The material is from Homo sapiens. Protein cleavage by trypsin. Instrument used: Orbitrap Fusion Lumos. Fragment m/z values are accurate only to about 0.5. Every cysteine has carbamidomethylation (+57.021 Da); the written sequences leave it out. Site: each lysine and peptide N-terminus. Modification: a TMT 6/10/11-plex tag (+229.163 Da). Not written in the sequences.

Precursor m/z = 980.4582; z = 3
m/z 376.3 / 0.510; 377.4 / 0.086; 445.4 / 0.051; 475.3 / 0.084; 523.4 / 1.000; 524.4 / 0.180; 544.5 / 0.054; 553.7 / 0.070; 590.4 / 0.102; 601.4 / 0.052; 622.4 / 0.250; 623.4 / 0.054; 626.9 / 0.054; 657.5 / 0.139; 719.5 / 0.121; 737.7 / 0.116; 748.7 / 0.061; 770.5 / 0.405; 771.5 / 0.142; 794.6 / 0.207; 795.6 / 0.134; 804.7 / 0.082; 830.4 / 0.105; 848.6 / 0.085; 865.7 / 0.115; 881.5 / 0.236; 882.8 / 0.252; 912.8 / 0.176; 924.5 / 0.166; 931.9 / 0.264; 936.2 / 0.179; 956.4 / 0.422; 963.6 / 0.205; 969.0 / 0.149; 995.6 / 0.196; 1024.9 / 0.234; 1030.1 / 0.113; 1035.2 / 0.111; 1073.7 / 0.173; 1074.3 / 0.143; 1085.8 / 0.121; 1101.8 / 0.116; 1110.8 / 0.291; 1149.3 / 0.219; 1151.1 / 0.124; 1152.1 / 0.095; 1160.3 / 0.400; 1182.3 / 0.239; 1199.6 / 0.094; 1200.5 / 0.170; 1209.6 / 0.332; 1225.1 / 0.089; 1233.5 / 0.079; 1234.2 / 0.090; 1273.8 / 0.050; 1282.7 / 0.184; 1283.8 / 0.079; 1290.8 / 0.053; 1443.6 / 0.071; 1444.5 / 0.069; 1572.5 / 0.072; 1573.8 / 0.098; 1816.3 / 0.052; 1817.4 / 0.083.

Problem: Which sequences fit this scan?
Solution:
1) VTNIIS[Phospho]FDDEEDEQNSGDVFK | 99%

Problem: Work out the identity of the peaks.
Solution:
* 376.3 = y1
* 377.4 = y1 M+1
* 523.4 = y2
* 524.4 = y2 M+1
* 544.5 = b3
* 622.4 = y3
* 623.4 = y3 M+1
* 626.9 = y9 2+
* 657.5 = b4
* 719.5 = y4-H2O
* 748.7 = y11 2+
* 770.5 = b5
* 771.5 = b5 M+1
* 794.6 = y5
* 804.7 = y12-H2O 2+
* 881.5 = y6
* 995.6 = y7
* 1030.1 = b15 2+
* 1073.7 = b16 2+
* 1085.8 = y16 2+
* 1101.8 = b8-H3PO4 or b17 2+
* 1110.8 = b18-H3PO4 2+
* 1160.3 = b19-H3PO4 2+
* 1199.6 = b8
* 1233.5 = b20-H3PO4 2+
* 1273.8 = b20-H2O 2+
* 1282.7 = b20 2+
* 1443.6 = b10
* 1444.5 = b10 M+1

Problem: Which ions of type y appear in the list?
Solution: y1, y2, y3, y5, y6, y7, y9, y11 and y16.

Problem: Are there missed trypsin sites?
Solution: The peptide contains none.